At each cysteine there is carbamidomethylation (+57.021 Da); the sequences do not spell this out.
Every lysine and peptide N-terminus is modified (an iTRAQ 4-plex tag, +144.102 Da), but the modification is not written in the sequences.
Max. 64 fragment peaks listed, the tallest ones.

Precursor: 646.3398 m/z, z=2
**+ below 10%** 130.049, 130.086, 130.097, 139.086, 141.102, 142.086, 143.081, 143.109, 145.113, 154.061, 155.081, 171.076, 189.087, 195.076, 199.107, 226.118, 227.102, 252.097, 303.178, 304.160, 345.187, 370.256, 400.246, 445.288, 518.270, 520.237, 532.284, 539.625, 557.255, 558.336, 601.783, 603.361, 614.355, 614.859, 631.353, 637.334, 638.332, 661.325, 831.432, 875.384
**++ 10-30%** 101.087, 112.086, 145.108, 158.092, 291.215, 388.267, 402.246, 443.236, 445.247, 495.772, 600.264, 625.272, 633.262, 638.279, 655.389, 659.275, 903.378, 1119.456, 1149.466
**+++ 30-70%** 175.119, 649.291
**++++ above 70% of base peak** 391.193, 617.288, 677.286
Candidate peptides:
#1 TSQGLETQQR	0.90
Modifications: only the fixed ones
Theoretical neutral mass: 1290.6650 Da
Precursor error: +0.1 ppm
Matched intensity: 16%
Bond coverage: 6 of 9
Observed mass: 1290.665 Da
Fragment ions: immonium R-NH3 112.086, intact tag 145.108, y1-NH3 158.092, y1 175.119, y2 303.178, b3-H2O 443.236, b4 518.270, y4 532.284, a5 603.361, b5 631.353, p-H2O^2+ 637.334, y5 661.325, y7 831.432

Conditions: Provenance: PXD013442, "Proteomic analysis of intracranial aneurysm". The biological source of the sample is Homo sapiens. Conditions of this sample: material: brain vessel tissue; groups in itraq mix: control and three intracranial aneurysm subgroups (pooled). Protein digestion was performed with trypsin. Acquisition details: instrument LTQ Orbitrap, fragmentation HCD.